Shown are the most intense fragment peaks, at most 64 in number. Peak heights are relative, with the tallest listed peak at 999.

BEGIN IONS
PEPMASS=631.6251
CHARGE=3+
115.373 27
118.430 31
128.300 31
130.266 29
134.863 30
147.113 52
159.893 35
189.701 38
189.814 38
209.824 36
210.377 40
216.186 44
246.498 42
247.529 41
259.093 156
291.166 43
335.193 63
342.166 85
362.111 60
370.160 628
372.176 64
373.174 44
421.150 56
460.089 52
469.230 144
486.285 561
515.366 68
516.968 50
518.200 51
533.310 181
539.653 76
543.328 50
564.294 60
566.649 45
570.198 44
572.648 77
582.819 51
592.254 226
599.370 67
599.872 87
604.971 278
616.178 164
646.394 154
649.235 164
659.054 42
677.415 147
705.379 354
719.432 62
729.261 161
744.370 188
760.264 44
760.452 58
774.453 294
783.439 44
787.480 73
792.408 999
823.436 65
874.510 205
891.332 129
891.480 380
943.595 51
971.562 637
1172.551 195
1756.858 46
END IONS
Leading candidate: no confident match
Observed mass: 1891.853 Da

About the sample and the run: Sample conditions: run type: standard; material: synthetic phosphopeptide library; library pool: 2. The peptides are synthetic standards.